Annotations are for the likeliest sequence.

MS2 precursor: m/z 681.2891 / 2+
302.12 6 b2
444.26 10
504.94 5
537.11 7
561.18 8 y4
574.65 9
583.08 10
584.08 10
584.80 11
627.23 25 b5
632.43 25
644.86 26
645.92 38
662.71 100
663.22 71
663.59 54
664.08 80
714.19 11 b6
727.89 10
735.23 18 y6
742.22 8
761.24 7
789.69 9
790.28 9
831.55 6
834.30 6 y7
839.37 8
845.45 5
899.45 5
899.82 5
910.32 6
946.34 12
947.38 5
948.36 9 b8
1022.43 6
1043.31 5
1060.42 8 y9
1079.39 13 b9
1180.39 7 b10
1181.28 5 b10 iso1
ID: DWPEVSSFMTY
Estimated probability: 90%
Modified residues: none; Formula: C63H84N12O20S; Calculated mass: 1360.5646 Da; Mass error: -0.7 ppm; Intensity explained: 17%; Bonds covered: 8 of 10; Protein match: Serine/threonine-protein kinase KIN28 (KIN28, P06242); Taxon: Saccharomyces cerevisiae; Precursor neutral mass: 1360.564 Da

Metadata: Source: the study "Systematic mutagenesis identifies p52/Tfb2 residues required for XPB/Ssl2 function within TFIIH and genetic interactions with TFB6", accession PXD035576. Source species: Saccharomyces cerevisiae. Sample details: material: Rad3-protein A immunoprecipitate (TFIIH) from whole-cell extract; medium: CSM minus leucine; extract: IgG pull-down, TEV elution, trypsin digest. enzyme=trypsin. Mass spectrometer used: Orbitrap Eclipse. The fragment scans are low resolution (about ±0.5 m/z).